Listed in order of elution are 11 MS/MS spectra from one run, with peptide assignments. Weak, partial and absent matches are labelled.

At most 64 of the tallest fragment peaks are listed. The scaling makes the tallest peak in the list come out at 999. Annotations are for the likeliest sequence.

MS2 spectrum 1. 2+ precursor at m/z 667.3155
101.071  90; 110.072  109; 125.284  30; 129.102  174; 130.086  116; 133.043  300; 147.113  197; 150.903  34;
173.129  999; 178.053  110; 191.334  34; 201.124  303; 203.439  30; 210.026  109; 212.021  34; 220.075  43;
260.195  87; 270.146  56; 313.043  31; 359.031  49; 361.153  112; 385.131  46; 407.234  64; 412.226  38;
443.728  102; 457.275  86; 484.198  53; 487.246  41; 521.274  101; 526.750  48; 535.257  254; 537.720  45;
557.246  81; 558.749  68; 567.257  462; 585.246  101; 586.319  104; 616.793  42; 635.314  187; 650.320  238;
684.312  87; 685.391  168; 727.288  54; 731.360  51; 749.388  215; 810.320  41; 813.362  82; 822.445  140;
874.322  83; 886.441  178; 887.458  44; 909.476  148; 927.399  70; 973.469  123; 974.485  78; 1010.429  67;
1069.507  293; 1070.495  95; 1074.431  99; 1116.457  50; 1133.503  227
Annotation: 147.11 (y1 +K), 260.20 (y2 +I), 407.23 (y3 +M[+15.9949]), 521.27 (y4 +N), 650.32 (y5 +E), 749.39 (y6 +V), 886.44 (y7 +H), 443.73 (y7 2+), 973.47 (y8 +S), 487.25 (y8 2+), 1133.50 (y9 +C[+57.0215]), 567.26 (y9 2+), 616.79 (y10 2+ +V), 201.12 (b2 +TV), 361.15 (b3 +C[+57.0215]), 585.25 (b5 +SH), 684.31 (b6 +V), 813.36 (b7 +E), 927.40 (b8 +N), 1074.43 (b9 +M[+15.9949]), 537.72 (b9 2+), 129.10 (y1-H2O), 130.09 (y1-NH3), 457.28 (y4-CH4SO), 586.32 (y5-CH4SO), 685.39 (y6-CH4SO), 822.45 (y7-CH4SO), 909.48 (y8-CH4SO), 1069.51 (y9-CH4SO), 535.26 (y9-CH4SO 2+), 558.75 (y9-NH3 2+), 1010.43 (b9-CH4SO), 173.13 (a2), 557.25 (a5), 635.31 (parent-CH4SO 2+), 385.13 (int(C[+57.0215]SH)), 484.20 (int(VC[+57.0215]SH)), 110.07 (imm(H)), 133.04 (imm(C(cam)))
Best hit: TVC[+57.0215]SHVENM[+15.9949]IK (confidence 0.99)
Monoisotopic mass: 1332.6166 Da; Bonds covered: 10 of 10

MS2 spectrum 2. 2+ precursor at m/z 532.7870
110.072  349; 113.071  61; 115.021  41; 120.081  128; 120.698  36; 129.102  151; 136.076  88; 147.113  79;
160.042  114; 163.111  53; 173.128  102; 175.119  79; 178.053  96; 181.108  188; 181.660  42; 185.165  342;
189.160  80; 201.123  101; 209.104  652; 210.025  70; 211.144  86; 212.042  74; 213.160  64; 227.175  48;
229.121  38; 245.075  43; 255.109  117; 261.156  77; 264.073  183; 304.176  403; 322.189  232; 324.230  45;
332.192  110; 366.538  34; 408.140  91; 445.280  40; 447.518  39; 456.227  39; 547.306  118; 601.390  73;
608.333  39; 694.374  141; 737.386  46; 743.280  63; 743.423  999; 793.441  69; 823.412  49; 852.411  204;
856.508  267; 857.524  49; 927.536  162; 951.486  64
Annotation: 147.11 (y1 +K), 261.16 (y2 +N), 332.19 (y3 +A), 445.28 (y4 +L), 608.33 (y5 +Y), 737.39 (y6 +E), 852.41 (y7 +D), 951.49 (y8 +V), 213.16 (b2 +LV), 129.10 (y1-H2O), 185.17 (a2), 136.08 (imm(Y))
Best hit: LVDEYLANK (confidence 0.99)
Monoisotopic mass: 1063.5550 Da; Bonds covered: 8 of 8

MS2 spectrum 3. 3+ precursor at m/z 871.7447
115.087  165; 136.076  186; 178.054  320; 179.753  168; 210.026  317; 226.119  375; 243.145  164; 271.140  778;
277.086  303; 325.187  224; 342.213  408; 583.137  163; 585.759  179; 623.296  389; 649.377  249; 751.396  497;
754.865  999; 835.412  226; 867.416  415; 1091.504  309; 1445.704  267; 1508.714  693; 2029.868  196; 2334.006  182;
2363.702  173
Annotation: 623.30 (y5), 751.40 (y6 +K), 1508.71 (y13), 754.87 (y13 2+), 867.42 (y15 2+ +PQ), 271.14 (b3 +VGN), 243.15 (a3), 226.12 (int(PQ)), 136.08 (imm(Y))
Best hit: VGNVSFEM[+15.9949]PQPGEM[+15.9949]VIDKPYSEK (confidence 0.60); or other (confidence 0.40)

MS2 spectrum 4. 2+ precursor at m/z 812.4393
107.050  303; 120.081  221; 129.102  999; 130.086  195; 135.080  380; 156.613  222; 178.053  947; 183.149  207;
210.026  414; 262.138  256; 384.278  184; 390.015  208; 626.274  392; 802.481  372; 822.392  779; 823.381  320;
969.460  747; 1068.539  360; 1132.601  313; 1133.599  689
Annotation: 262.14 (y2 +DK), 626.27 (y5 +SYN), 822.39 (y7 +PV), 969.46 (y8 +F), 1068.54 (y9 +V), 802.48 (b7), 129.10 (y1-H2O), 130.09 (y1-NH3), 120.08 (imm(F))
Best hit: KLNTVVFPVSYNDK (confidence 0.90)
Monoisotopic mass: 1622.8668 Da; Bonds covered: 5 of 13

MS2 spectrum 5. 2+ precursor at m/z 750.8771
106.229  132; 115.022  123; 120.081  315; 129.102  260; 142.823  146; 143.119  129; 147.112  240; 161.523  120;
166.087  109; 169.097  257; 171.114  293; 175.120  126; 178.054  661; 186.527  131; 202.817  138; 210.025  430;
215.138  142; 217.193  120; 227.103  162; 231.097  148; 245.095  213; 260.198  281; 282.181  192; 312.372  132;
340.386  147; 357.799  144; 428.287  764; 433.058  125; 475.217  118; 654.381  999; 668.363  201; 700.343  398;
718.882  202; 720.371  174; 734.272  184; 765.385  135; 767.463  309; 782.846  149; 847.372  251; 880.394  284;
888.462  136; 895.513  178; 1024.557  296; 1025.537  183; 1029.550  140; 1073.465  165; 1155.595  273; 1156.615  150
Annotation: 147.11 (y1 +K), 260.20 (y2 +I), 428.29 (y4 +PA), 654.38 (y6 +PE), 767.46 (y7 +L), 895.51 (y8 +Q), 1024.56 (y9 +E), 1155.60 (y10 +M), 700.34 (y12 2+ +PM[+15.9949]), 734.27 (b6), 847.37 (b7 +L), 1073.47 (b9 +PE), 129.10 (y1-H2O), 171.11 (a2), 169.10 (int(PA)), 227.10 (int(PE)), 245.10 (int(PM[+15.9949])), 282.18 (int(PAI))
Best hit: TPM[+15.9949]MEQLPEPAIK (confidence 0.90); or TPMM[+15.9949]EQLPEPAIK (confidence 0.10)
Localization is not certain.
Monoisotopic mass: 1499.7364 Da; Bonds covered: 9 of 12

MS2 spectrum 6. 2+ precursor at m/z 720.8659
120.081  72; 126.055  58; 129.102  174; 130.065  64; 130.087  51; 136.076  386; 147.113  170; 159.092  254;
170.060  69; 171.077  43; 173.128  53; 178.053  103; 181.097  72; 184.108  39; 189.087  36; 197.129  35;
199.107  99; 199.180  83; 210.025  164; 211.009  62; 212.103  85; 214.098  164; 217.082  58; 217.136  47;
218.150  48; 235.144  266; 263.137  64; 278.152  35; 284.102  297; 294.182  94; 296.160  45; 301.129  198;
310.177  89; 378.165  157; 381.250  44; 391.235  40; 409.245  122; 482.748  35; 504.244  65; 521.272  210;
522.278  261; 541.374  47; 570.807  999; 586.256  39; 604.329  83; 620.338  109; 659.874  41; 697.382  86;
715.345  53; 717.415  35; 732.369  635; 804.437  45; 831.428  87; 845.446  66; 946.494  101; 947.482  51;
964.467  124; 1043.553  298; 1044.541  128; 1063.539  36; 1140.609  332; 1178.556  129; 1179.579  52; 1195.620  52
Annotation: 147.11 (y1 +K), 310.18 (y2 +Y), 521.27 (y4 +PN), 732.37 (y6 +PN), 845.45 (y7 +I), 946.49 (y8 +T), 1043.55 (y9 +P), 522.28 (y9 2+), 1140.61 (y10 +P), 570.81 (y10 2+), 301.13 (b2 +WN), 129.10 (y1-H2O), 130.09 (y1-NH3), 504.24 (y4-NH3), 715.35 (y6-NH3), 284.10 (b2-NH3), 181.10 (int(PT-H2O)), 184.11 (int(NP-CO)), 199.11 (int(PT)), 212.10 (int(NP)), 278.15 (int(PPT-H2O)), 296.16 (int(PPT)), 409.25 (int(PPTI)), 620.34 (int(PPTIPN)), 136.08 (imm(Y)), 159.09 (imm(W))
Best hit: WNPPTIPNPNYK (confidence 0.99)
Monoisotopic mass: 1439.7197 Da; Bonds covered: 8 of 11
Probably mixed in: YVDVC[+57.0215]SISELQK (2+, m/z 720.86): 263.14 (b2), 378.17 (b3), 604.33 (y5), 717.42 (y6), 1063.54 (y9)

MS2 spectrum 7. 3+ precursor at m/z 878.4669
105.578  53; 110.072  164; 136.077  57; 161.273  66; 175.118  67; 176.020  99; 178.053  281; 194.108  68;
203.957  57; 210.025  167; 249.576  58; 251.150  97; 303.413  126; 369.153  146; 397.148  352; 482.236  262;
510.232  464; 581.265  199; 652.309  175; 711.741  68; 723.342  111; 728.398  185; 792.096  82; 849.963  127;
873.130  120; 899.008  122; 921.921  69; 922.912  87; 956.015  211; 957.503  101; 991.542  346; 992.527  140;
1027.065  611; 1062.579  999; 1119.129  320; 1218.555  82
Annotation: 175.12 (y1 +R), 957.50 (y10), 728.40 (y15 2+), 899.01 (y18 2+ +VLE), 956.02 (y19 2+ +N), 991.54 (y20 2+ +A), 1027.07 (y21 2+ +A), 1062.58 (y22 2+ +A), 1119.13 (y23 2+ +L), 397.15 (b4), 510.23 (b5 +L), 581.27 (b6 +A), 652.31 (b7 +A), 723.34 (b8 +A), 1218.56 (b13-NH3), 369.15 (a4), 482.24 (a5), 251.15 (int(HL)), 110.07 (imm(H))
Best hit: SGDHLAAANVLEGLATRPGSGATLAQR (confidence 0.90)
Monoisotopic mass: 2632.3681 Da; Bonds covered: 9 of 26

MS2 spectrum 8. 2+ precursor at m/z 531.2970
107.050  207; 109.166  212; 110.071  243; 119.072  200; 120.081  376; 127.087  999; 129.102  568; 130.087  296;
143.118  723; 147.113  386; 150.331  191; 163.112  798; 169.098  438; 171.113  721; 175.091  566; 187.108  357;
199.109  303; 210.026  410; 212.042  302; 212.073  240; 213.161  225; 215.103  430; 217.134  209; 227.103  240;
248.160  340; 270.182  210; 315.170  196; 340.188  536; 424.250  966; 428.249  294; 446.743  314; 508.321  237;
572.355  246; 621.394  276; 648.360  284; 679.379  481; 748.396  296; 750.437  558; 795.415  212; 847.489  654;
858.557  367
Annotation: 147.11 (y1 +K), 248.16 (y2 +T), 621.39 (y5 +LIF), 750.44 (y6 +E), 847.49 (y7 +P), 424.25 (y7 2+), 215.10 (b2 +VD), 129.10 (y1-H2O), 130.09 (y1-NH3), 187.11 (a2), 340.19 (int(PEL)), 120.08 (imm(F))
Best hit: VDPELIFTK (confidence 0.99)
Monoisotopic mass: 1060.5805 Da; Bonds covered: 5 of 8

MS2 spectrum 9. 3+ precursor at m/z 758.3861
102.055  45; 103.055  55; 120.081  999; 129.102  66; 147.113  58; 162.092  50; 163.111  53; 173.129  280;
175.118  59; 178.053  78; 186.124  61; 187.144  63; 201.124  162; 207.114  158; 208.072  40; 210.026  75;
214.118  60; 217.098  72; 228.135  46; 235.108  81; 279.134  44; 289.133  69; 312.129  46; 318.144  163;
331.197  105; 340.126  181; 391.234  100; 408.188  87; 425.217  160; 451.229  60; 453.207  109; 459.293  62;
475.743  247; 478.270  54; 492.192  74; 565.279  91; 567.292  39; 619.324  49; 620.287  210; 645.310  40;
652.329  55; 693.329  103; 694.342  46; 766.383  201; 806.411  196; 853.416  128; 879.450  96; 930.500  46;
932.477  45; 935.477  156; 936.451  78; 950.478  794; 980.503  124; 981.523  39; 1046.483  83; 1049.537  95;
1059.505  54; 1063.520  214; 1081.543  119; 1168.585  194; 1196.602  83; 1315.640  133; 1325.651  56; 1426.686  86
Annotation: 147.11 (y1 +K), 331.20 (y3 +PS), 459.29 (y4 +K), 619.32 (y5 +C[+57.0215]), 766.38 (y6 +F), 853.42 (y7 +S), 950.48 (y8 +P), 475.74 (y8 2+), 1049.54 (y9 +V), 1196.60 (y10 +F), 1325.65 (y11 +E), 1426.69 (y12 +T), 806.41 (y14 2+ +NA), 1063.52 (y19 2+), 235.11 (b2 +FS), 129.10 (y1-H2O), 932.48 (y8-H2O), 217.10 (b2-H2O), 318.14 (b3-H2O), 1059.51 (b10-H2O), 207.11 (a2), 186.12 (int(NV-CO)), 214.12 (int(NV)), 228.14 (int(LN)), 289.13 (int(C[+57.0215]K)), 492.19 (int(PSFC[+57.0215])), 620.29 (int(PSFC[+57.0215]K)), 102.06 (imm(E)), 120.08 (imm(F))
Best hit: FSTLNVNATEFVPSFC[+57.0215]KPSK (confidence 0.90)
Monoisotopic mass: 2272.1198 Da; Bonds covered: 14 of 19

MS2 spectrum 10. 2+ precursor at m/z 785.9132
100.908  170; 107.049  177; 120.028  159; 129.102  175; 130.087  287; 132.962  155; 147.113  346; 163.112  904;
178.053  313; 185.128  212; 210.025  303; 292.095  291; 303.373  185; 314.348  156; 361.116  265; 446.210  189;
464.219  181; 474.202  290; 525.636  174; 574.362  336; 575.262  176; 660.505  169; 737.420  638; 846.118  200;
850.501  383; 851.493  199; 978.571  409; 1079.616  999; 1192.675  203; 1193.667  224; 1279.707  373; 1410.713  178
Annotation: 147.11 (y1 +K), 574.36 (y5), 737.42 (y6 +Y), 850.50 (y7 +I), 978.57 (y8 +Q), 1079.62 (y9 +T), 1192.68 (y10 +L), 1279.71 (y11 +S), 292.10 (b3 +SGM[+15.9949]), 129.10 (y1-H2O), 130.09 (y1-NH3), 361.12 (b4-H2O), 474.20 (b5-H2O)
Best hit: SGM[+15.9949]SLTQIYSQLVK (confidence 0.99)
Monoisotopic mass: 1569.8072 Da; Bonds covered: 8 of 13

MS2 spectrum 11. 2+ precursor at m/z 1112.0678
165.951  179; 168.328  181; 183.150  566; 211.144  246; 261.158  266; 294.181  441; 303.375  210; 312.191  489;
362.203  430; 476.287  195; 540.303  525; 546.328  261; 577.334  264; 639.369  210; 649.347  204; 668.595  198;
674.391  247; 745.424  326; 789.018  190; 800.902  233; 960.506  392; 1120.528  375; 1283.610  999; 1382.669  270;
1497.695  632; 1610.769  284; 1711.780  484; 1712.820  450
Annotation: 261.16 (y3 +GGK), 362.20 (y4 +T), 546.33 (y6 +AL), 674.39 (y7 +Q), 745.42 (y8 +A), 960.51 (y10 +SQ), 1120.53 (y11 +C[+57.0215]), 1283.61 (y12 +Y), 1382.67 (y13 +V), 1497.70 (y14 +D), 1610.77 (y15 +L), 183.15 (int(PI-CO)), 211.14 (int(PI)), 294.18 (int(TPI-H2O)), 312.19 (int(TPI)), 540.30 (int(PITLD)), 639.37 (int(PITLDV))
Best hit: LSTPITLDVYC[+57.0215]SQAQALTGGK (confidence 0.99)
Monoisotopic mass: 2222.1253 Da; Bonds covered: 11 of 20

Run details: Digestion of the proteins employed trypsin. How were the spectra acquired? On Q Exactive, using HCD.